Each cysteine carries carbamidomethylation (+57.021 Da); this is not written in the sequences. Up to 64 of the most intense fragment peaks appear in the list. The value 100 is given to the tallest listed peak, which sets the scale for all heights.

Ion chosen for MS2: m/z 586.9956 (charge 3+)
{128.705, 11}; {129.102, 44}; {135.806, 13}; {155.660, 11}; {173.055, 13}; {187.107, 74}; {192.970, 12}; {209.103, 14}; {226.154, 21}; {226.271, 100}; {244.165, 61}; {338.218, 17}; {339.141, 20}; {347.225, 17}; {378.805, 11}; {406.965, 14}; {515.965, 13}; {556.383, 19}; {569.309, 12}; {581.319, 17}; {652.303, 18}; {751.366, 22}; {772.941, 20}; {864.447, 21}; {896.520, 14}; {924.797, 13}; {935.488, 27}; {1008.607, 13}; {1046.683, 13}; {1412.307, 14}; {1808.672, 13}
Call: DVSNHVVLAMHALKPK [secure]
PTMs: none
Intensity explained: 58%
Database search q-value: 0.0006
Species: Chlamydomonas reinhardtii
Fragment ions: a2 187.107 | y2 244.165 | y1-18 129.102 | b9 935.488 | b7 751.366 | y2-18 226.154 | b8 864.447 | int(SNH) 339.141 | y14(2+) 772.941 | y5 556.383 | b6 652.303 | y6(2+) 347.225 | precursor-17(3+) 581.319 | int(HA) 209.103 | y9 1008.607

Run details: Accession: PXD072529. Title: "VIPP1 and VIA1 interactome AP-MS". Species in the dataset: Synechocystis sp. PCC 6803 and Chlamydomonas reinhardtii. Recorded for this sample: extract: co-immunoprecipitation eluate, in-gel trypsin digest. The protease used was trypsin. How were the ions fragmented? By HCD.